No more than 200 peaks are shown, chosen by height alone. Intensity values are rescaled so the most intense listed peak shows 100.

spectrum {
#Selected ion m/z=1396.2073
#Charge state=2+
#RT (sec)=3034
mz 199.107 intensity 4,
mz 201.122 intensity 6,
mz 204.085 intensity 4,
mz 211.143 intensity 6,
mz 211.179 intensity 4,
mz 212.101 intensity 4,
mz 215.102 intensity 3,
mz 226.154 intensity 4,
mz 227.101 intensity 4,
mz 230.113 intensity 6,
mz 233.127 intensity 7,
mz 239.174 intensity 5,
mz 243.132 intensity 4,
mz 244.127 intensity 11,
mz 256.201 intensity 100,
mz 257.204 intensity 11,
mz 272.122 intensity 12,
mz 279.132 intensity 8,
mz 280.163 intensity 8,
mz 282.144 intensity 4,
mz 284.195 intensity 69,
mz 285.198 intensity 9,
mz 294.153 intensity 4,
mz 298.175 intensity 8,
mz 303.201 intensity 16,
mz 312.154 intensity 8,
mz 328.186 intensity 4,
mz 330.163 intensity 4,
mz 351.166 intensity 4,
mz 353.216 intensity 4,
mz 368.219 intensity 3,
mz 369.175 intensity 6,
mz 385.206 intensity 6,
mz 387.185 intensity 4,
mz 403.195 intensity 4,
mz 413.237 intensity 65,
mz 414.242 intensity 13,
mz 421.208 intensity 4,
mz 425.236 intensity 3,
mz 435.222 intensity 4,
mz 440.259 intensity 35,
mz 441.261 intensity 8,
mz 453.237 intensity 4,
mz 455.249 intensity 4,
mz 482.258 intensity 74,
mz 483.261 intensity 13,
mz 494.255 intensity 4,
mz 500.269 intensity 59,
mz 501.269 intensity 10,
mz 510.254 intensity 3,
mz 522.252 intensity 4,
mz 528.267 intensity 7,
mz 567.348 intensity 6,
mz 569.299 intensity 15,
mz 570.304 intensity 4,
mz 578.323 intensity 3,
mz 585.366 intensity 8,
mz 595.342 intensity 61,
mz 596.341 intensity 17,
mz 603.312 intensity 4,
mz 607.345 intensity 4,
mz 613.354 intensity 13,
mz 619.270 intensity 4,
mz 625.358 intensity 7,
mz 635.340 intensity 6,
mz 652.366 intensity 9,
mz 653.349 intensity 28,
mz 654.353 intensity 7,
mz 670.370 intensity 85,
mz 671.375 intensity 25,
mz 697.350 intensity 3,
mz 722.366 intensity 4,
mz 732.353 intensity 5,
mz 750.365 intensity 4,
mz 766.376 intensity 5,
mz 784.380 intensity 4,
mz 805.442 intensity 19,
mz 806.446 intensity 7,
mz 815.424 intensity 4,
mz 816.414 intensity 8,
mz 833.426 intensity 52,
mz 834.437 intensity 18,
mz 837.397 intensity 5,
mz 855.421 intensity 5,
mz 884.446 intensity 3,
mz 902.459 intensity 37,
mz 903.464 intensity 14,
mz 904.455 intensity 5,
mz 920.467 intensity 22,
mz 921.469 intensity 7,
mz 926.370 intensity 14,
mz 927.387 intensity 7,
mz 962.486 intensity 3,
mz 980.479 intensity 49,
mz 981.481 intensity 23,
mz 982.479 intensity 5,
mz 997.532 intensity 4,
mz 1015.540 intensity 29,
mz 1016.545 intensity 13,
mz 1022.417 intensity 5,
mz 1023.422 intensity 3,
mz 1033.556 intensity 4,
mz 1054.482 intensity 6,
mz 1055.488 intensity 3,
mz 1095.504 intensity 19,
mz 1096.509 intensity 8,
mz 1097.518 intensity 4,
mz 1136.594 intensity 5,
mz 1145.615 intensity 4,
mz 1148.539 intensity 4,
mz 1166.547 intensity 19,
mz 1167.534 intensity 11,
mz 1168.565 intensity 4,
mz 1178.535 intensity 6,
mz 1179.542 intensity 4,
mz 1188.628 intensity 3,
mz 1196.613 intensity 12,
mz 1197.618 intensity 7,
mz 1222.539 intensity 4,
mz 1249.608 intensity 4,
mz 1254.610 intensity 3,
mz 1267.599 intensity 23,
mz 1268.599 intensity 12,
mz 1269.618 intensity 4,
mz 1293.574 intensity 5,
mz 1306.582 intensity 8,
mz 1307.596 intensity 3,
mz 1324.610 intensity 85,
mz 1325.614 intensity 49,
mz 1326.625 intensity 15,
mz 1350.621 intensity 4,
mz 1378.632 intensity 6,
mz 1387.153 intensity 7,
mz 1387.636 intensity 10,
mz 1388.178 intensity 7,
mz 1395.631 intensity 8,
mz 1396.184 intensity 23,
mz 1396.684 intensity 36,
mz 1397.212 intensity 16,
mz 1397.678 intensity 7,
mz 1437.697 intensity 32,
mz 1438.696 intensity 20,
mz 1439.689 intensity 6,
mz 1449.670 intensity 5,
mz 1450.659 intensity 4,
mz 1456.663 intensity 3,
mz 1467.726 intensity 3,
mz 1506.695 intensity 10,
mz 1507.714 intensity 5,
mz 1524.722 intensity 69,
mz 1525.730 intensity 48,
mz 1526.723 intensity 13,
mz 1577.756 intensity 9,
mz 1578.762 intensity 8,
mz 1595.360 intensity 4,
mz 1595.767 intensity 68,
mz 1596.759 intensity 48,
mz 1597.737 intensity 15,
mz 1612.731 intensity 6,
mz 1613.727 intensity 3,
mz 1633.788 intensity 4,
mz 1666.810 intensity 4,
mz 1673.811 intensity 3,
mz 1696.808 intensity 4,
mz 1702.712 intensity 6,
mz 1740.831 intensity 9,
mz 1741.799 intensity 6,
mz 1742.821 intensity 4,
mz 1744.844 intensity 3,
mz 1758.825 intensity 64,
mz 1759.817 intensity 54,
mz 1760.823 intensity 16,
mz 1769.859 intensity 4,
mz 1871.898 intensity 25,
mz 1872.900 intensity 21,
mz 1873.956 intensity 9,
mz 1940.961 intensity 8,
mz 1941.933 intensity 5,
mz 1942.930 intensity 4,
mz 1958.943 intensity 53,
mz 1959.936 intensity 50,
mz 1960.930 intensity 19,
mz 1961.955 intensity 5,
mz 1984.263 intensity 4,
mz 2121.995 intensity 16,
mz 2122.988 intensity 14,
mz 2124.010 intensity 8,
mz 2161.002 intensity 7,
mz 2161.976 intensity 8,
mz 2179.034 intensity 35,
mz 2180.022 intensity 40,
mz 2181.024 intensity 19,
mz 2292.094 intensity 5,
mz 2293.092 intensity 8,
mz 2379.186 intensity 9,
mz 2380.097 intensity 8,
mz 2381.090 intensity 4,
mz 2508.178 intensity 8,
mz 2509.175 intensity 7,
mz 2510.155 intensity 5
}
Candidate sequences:
* (cam)-LLESLGYSLYASLGTADFYTEHGVK	0.70
Identified fragments: 201.122 (int SL); 212.101 (int GTA-18); 230.113 (int GTA); 243.132 (int LE); 256.201 (a2); 257.204 (a2 M+1); 284.195 (b2); 285.198 (b2 M+1); 294.153 (int HGV); 303.201 (y3); 312.154 (int LES-18); 330.163 (int LES); 387.185 (int ESLG); 413.237 (b3); 414.242 (b3 M+1); 421.208 (int SLGY); 435.222 (int SLYA); 440.259 (y4); 441.261 (y4 M+1); 482.258 (b4-18); 483.261 (b4-18 M+1); 500.269 (b4); 501.269 (b4 M+1); 569.299 (y5); 570.304 (y5 M+1); 595.342 (b5-18); 596.341 (b5-18 M+1); 613.354 (b5); 652.366 (b6-18); 670.370 (b6); 671.375 (b6 M+1); 805.442 (a7); 806.446 (a7 M+1); 815.424 (b7-18); 833.426 (b7); 834.437 (b7 M+1); 902.459 (b8-18); 903.464 (b8-18 M+1); 920.467 (b8); 921.469 (b8 M+1); 980.479 (y8); 981.481 (y8 M+1); 982.479 (y8 M+2); 1015.540 (b9-18); 1016.545 (b9-18 M+1); 1033.556 (b9); 1095.504 (y9); 1096.509 (y9 M+1); 1097.518 (y9 M+2); 1148.539 (y10-18); 1166.547 (y10); 1196.613 (b10); 1197.618 (b10 M+1); 1254.610 (y23^2+); 1267.599 (y11); 1268.599 (y11 M+1); 1306.582 (y12-18); 1307.596 (y12-18 M+1); 1324.610 (y12); 1325.614 (y12 M+1); 1326.625 (y12 M+2); 1396.184 (precursor^2+); 1396.684 (precursor^2+ M+1); 1437.697 (y13); 1438.696 (y13 M+1); 1439.689 (y13 M+2); 1506.695 (y14-18); 1524.722 (y14); 1525.730 (y14 M+1); 1526.723 (y14 M+2); 1577.756 (y15-18); 1578.762 (y15-18 M+1); 1595.767 (y15); 1596.759 (y15 M+1); 1740.831 (y16-18); 1741.799 (y16-17); 1758.825 (y16); 1759.817 (y16 M+1); 1760.823 (y16 M+2); 1871.898 (y17); 1872.900 (y17 M+1); 1940.961 (b18-18); 1941.933 (y18-17); 1942.930 (y18-17 M+1); 1958.943 (b18); 1959.936 (b18 M+1); 1960.930 (b18 M+2); 2121.995 (y19); 2122.988 (y19 M+1); 2161.002 (y20-18); 2161.976 (y20-17); 2179.034 (y20); 2180.022 (y20 M+1); 2181.024 (y20 M+2); 2292.094 (y21); 2293.092 (y21 M+1); 2508.178 (y23); 2509.175 (y23 M+1)

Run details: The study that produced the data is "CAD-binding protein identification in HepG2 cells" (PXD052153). The sample is from Homo sapiens. Sample details: strain: HepG2; material: cell lysate; genotype: stable expression of FLAG-tagged CAD; treatment: pull-down with bait FLAG-CAD; extract: anti-FLAG M2 affinity purification, on-bead tryptic digest. Proteolysis was carried out with trypsin. Recorded with HCD fragmentation (instrument: Q Exactive).